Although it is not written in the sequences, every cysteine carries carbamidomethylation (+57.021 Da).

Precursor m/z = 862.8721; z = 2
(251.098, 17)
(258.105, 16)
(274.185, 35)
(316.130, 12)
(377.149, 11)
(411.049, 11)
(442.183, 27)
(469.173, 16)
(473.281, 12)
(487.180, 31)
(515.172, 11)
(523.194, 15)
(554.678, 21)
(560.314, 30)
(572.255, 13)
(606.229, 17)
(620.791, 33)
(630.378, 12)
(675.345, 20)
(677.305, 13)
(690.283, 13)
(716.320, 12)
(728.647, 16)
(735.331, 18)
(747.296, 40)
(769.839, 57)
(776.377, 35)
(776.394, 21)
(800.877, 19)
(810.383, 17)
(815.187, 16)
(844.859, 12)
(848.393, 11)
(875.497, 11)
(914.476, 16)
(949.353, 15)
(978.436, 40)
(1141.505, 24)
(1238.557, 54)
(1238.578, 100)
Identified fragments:
b3	258.105
y2	274.185
b6-H2O	469.173
y4	473.281
b6	487.180
y5	560.314
y6	675.345
y12^2	677.305
b8	747.296
y15^2	769.839
y7	776.394
b10	949.353
y9	978.436
y10	1141.505
y11	1238.557
Potential peptides:
1. DAAGGDPYDSTDSQAVR (firm)
PTMs: none | Precursor mass error: +0.6 ppm | Cleavages seen: 11 of 16 | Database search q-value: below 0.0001 | From protein: TonB-dependent receptor (CCNA_00486, A0A0H3C5I6) | Position in protein: 220-236 | Taxon: Caulobacter vibrioides | Measured neutral mass: 1723.730 Da

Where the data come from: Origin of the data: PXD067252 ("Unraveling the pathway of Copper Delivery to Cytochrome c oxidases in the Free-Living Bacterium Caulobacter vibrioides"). In terms of species, the sample is from Caulobacter vibrioides NA1000. The sample: strain: NA1000; material: whole cells. Digestion was done with trypsin. Which instrument? timsTOF Pro.